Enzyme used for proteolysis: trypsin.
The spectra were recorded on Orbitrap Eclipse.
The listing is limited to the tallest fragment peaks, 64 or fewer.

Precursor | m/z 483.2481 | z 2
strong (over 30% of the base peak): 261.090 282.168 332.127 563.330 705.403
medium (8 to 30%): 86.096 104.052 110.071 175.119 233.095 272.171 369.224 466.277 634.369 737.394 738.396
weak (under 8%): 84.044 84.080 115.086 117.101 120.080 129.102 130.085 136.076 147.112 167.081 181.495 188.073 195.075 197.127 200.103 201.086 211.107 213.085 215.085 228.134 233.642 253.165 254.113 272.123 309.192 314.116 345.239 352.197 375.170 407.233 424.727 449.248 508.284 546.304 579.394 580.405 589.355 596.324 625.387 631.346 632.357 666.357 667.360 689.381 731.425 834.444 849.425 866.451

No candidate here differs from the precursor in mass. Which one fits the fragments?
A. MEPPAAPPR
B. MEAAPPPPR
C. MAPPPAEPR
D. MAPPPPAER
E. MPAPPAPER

Final answer: B, MEAAPPPPR. Matched b and y fragment ions: 6 for A, 12 for B, 4 for C, 3 for D and 4 for E.

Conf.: near certain, 99%
Assigned peaks:
175.119 → y1
272.171 → y2
369.224 → y3
466.277 → y4
233.642 → y4++
563.330 → y5
282.168 → y5++
634.369 → y6
705.403 → y7
834.444 → y8
261.090 → b2
332.127 → b3
352.197 → y3-NH3
449.248 → y4-NH3
546.304 → y5-NH3
314.116 → b3-H2O
233.095 → a2
201.086 → int(EA)
254.113 → int(EAA-H2O)
272.123 → int(EAA)
84.044 → E-H2O immonium
104.052 → M immonium